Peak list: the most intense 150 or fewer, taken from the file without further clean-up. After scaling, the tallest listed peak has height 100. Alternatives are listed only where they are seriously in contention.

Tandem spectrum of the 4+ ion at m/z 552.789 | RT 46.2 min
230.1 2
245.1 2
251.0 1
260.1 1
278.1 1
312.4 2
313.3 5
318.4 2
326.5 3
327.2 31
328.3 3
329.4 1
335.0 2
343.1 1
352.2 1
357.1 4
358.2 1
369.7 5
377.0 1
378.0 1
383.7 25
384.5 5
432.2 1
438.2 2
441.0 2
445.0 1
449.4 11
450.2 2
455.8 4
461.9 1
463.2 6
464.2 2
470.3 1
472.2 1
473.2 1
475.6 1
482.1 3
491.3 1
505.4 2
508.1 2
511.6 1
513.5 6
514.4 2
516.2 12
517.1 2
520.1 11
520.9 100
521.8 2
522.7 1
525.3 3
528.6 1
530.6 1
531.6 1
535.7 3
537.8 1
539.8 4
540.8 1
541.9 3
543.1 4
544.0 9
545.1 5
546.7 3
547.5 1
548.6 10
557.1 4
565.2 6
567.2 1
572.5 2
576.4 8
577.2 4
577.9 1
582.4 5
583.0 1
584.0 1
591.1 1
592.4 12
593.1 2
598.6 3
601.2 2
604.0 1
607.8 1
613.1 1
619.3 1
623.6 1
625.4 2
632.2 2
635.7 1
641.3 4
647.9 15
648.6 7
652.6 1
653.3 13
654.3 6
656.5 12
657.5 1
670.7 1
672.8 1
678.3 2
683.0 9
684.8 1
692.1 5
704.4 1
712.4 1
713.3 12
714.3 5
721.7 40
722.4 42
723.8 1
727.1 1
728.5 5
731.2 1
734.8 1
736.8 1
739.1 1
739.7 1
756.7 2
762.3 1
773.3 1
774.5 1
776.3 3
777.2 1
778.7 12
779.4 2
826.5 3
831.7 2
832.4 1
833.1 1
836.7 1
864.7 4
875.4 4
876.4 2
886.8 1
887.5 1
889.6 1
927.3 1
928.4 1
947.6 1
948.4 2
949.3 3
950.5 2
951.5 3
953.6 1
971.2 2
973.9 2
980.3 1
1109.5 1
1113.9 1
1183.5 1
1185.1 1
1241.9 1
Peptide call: [TMT6plex]-GTQHIMQAGQTLHLQC[Carbamidomethyl]R
Est. probability: 99%
Modified residues: a TMT 6/10/11-plex tag on the N-terminus and carbamidomethylation on C16
Calculated mass: 2207.1255 Da
Bond coverage: 9 of 16
From protein: Vascular endothelial growth factor receptor 1 (FLT1, P17948)
Residues: 38-54
Taxon: Homo sapiens
Observed mass: 2207.127 Da
Residues whose order the peaks leave open: G1-Q3, A8-T11, Q15-R17
Peak assignments:
721.7,y12++
327.2,b4++
383.7,b5++
653.3,b4
778.7,y13++
592.4,y10++
656.5,y11++
516.2,b3
713.3,y5
449.4,b6++
683.0,b11-H2O++
576.4,y4
654.3,b4 isotope
463.2,y3
714.3,y5 isotope
692.1,b11++
357.1,y5++
826.5,y6
517.1,b3 isotope
464.2,y3 isotope

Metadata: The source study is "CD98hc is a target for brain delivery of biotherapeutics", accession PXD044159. Derived from Homo sapiens. Peptides were generated by digestion with trypsin. Instrument: Orbitrap Fusion; fragmentation: CID. Fragment masses are of low resolution, good to about 0.5 m/z.